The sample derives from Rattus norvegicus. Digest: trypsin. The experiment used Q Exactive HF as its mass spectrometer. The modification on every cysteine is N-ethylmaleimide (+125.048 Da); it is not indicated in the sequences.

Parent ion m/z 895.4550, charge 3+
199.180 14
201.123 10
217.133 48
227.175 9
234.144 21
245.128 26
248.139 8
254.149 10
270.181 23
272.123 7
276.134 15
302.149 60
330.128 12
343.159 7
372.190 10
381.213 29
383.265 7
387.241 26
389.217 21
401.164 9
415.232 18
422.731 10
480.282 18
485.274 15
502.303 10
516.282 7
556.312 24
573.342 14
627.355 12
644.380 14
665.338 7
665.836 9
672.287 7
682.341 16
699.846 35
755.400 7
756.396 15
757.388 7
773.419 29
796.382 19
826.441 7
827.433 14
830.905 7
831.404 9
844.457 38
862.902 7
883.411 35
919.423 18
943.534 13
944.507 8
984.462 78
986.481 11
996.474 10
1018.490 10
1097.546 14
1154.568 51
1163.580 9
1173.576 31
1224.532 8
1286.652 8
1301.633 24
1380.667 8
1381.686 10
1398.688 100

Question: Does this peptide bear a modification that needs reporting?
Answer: No, none.

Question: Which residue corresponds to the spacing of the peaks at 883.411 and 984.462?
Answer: Observed difference: 101.051. Matching residue: threonine (T). Residue mass: 101.048.

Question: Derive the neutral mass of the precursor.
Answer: 2683.343 Da, the result of (m/z minus 1.00728) times 3.

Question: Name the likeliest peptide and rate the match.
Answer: QFLLAAEAVDDIPFGITSNSDVFSK
Match confidence: firm

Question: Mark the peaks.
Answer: y13 = 1398.688, y9 = 984.462, int PFG = 302.149, y11 = 1154.568, int PF-CO = 217.133, b8 = 844.457, y13^2 = 699.846, y8 = 883.411, b11 = 1173.576, b7 = 773.419, y3 = 381.213, int PF = 245.128, y12 = 1301.633, b5-NH3 = 556.312, b3 = 389.217, y2 = 234.144, y7 = 796.382, int IPFG = 415.232, y4 = 480.282, y6 = 682.341, y14^2 = 756.396, b4-NH3 = 485.274, b2 = 276.134, b6 = 644.380, int LL-CO = 199.180, b8-NH3 = 827.433, y10 = 1097.546, b5 = 573.342, b9 = 943.534, b6-NH3 = 627.355, int VDD = 330.128, b4 = 502.303, b3-NH3 = 372.190, int AVDD = 401.164, int LL = 227.175, a2 = 248.139, b12 = 1286.652, y13-H2O = 1380.667, int AAEA = 343.159, int AAE = 272.123, b8-H2O = 826.441, int PFGIT = 516.282, y16-NH3^2 = 862.902, b7-H2O = 755.400

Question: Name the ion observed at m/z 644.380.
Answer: mz=644.380; ion=b6; description=the first 6 residues (QFLLAA), charge 1+

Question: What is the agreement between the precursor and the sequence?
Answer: From the calculated m/z, 895.4533, an error of +1.9 ppm follows.